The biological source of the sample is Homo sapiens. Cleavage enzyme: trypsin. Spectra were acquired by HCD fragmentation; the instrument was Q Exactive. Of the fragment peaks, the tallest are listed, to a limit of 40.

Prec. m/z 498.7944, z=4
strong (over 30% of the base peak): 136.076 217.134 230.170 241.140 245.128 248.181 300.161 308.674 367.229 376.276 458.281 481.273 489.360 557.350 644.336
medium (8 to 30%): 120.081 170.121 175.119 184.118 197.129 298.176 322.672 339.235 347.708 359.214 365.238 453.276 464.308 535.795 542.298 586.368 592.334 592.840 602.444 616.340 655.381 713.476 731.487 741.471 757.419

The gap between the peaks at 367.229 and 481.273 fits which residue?
With a residue mass of 114.043, asparagine (N) matches the gap of 114.044.

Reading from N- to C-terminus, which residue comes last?
K, lysine.

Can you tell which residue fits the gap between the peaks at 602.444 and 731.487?
Gap of 129.043 observed, consistent with residue mass 129.043 for glutamate (E).

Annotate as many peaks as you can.
y1+ at 376.276, y2+ at 489.360, y3+ at 602.444, y4+ at 731.487, b1+ at 367.229, b1++ at 184.118, b2+ at 481.273, b2++ at 241.140, b3+ at 644.336, b3++ at 322.672, b4+ at 757.419, y4-H2O+ at 713.476, a1+ at 339.235, a2+ at 453.276, a3+ at 616.340, internal PF-CO at 217.134, internal PF at 245.128, immonium F at 120.081, immonium Y at 136.076, cleaved tag at 230.170

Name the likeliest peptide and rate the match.
1. (tmt)-HNYLPFIM(ox)ELLK(tmt) - 0.90

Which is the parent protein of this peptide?
Ubiquitin carboxyl-terminal hydrolase isozyme L5 (UCHL5, Q9Y5K5), residues 290 to 301.